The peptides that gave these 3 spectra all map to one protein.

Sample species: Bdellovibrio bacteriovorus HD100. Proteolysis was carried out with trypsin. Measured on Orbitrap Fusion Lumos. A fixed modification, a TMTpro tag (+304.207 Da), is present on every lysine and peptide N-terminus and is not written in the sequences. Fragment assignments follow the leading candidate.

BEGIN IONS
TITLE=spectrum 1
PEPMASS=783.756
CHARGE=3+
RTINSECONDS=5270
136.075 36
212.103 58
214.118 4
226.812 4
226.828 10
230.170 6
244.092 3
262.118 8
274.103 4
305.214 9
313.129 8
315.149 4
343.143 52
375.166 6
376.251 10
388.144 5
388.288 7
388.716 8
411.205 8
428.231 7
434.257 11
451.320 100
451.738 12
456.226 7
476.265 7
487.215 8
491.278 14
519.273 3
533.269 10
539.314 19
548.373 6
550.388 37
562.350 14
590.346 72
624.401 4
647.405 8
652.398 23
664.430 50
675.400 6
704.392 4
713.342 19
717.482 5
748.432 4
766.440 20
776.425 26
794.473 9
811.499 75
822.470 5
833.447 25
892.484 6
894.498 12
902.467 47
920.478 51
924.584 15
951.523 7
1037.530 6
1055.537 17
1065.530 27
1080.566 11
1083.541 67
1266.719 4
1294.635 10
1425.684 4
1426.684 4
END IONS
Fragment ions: y1 +K = 451.320 | y2 +V = 550.388 | y3 +N = 664.430 | y4 +F = 811.499 | y5 +I = 924.584 | y8 +PNM = 1266.719 | b1 +E = 434.257 | b2 +G = 491.278 | b3 +V = 590.346 | b4 +W = 776.425 | b5 +G = 833.447 | b6 +S = 920.478 | b7 +Y = 1083.541 | b9 +PN = 1294.635 | b10 +M = 1425.684 | y3-NH3 = 647.405 | y4-NH3 = 794.473 | b6-H2O = 902.467 | b7-H2O = 1065.530 | a3 = 562.350 | a4 = 748.432 | a6 = 892.484 | internal PN = 212.103 | internal NV = 214.118 | internal FN = 262.118 | internal PNM = 343.143 | internal YPN = 375.166 | internal PNMI = 456.226 | Y immonium = 136.075 | whole tag = 305.214 | b10 M+1 = 1426.684
Shortlist: {"EGVWGSYPNMIFNVK": "very strong"}

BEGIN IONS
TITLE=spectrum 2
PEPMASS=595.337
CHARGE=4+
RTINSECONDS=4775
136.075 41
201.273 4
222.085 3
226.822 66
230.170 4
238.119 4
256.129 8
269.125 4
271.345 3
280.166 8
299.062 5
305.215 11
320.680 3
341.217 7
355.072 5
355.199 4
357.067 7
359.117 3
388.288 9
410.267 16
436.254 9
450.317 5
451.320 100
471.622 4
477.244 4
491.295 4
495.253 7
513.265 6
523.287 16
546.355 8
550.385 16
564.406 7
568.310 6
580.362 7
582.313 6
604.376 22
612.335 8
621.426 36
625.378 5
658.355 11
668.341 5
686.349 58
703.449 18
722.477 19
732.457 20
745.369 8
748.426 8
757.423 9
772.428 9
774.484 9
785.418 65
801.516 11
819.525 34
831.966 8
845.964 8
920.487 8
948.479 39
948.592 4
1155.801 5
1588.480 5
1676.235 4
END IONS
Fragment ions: y1 +K = 451.320 | y2 +I = 564.406 | y3 +G = 621.426 | y4 +T = 722.477 | y5 +P = 819.525 | y5^2 = 410.267 | b1 +M = 436.254 | b2 +S = 523.287 | b3 +Y = 686.349 | b4 +V = 785.418 | b5 +Y = 948.479 | y5-H2O = 801.516 | b3-H2O = 668.341 | a3 = 658.355 | a4 = 757.423 | a5 = 920.487 | internal PTG-H2O = 238.119 | internal PTG = 256.129 | internal PTVG = 355.199 | internal PTVGSA = 513.265 | Y immonium = 136.075 | whole tag = 305.215
Shortlist: {"MSYVYPTVGSAVPTGIK": "very strong"}

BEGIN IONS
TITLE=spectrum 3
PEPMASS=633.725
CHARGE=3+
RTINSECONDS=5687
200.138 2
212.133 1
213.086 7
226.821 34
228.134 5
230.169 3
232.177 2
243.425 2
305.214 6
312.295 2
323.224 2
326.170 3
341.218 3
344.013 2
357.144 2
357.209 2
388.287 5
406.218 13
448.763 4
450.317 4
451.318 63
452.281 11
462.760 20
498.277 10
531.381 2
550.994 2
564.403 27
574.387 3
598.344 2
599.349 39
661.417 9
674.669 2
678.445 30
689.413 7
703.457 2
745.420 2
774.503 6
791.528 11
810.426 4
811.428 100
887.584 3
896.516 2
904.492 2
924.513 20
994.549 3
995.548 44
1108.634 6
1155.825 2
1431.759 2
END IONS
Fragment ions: y1 +K = 451.318 | y2 +I = 564.403 | y3 +N = 678.445 | y4 +L = 791.528 | b1 +F = 452.281 | b2 +F = 599.349 | b4 +PD = 811.428 | b5 +L = 924.513 | b6 +A = 995.548 | b7 +L = 1108.634 | y3-NH3 = 661.417 | y4-NH3 = 774.503 | y5-NH3 = 887.584 | a5 = 896.516 | internal LN-CO = 200.138 | internal PD = 213.086 | internal LN = 228.134 | internal PDL = 326.170 | internal LLN = 341.218 | whole tag = 305.214
Shortlist: {"FFPDLALLNIK": "very strong"}

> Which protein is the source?
Cis/trans isomerase (cti, Q6MMH8).

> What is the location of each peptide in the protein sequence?
MSYVYPTVGSAVPTGIK (581-597), FFPDLALLNIK (669-679), EGVWGSYPNMIFNVK (719-733).

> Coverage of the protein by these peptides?
43 of 799 residues, which is 5%.